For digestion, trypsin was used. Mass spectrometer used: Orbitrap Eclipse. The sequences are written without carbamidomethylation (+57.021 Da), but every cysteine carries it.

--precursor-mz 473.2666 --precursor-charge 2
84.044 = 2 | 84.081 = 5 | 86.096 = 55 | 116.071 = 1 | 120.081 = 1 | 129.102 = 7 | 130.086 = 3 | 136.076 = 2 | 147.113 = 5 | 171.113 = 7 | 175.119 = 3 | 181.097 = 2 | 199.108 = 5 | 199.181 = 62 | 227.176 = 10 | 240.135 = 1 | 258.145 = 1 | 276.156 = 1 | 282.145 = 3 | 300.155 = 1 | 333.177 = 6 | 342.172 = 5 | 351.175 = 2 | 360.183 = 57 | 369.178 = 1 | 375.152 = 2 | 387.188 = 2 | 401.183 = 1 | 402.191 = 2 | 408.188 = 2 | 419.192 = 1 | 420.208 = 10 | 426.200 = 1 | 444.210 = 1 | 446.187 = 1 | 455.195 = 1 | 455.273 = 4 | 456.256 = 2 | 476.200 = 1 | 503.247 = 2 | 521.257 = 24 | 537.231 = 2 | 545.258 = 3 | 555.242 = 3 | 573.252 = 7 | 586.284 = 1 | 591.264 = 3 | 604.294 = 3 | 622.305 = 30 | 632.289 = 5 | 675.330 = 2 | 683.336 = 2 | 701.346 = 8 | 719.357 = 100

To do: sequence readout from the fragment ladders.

The precursor at m/z 473.2666 with charge 2+ has a neutral mass of 944.519 Da.

y series from the C-terminal end, starting value H2O + H+ (19.018):
y1 147.113: +128.095 = K
y2 276.156: +129.043 = E
y3 333.177: +57.021 = G
y4 420.208: +87.031 = S
y5 521.257: +101.049 = T
y6 622.305: +101.048 = T
y7 719.357: +97.052 = P
Spacing between the final y ion and MH+: 226.17 = perhaps L/I + L/I

That gives {226.17}PTTSGEK; these steps do not settle the rest.

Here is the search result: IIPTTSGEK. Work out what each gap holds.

226.17: II, 226.168 by calculation
Whole peptide: calculated 944.518 Da, measured 944.519.

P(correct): 99%
Assignments: y1 = 147.11, y2 = 276.16, y3 = 333.18, y4 = 420.21, y5 = 521.26, y6 = 622.31, y7 = 719.36, y7(2+) = 360.18, b2 = 227.18, y1-H2O = 129.10, y1-NH3 = 130.09, y2-H2O = 258.15, y5-H2O = 503.25, y6-H2O = 604.29, y7-H2O = 701.35, y7-H2O(2+) = 351.18, a2 = 199.18, internal PT-CO = 171.11, internal PT-H2O = 181.10, internal PT = 199.11, internal PTT-H2O = 282.15, internal PTT = 300.16, internal TSGE = 375.15, internal PTTS = 387.19, internal PTTSG = 444.21, internal PTTSGE = 573.25, Imm-E-H2O = 84.04, Imm-K-NH3 = 84.08, Imm-L/I = 86.10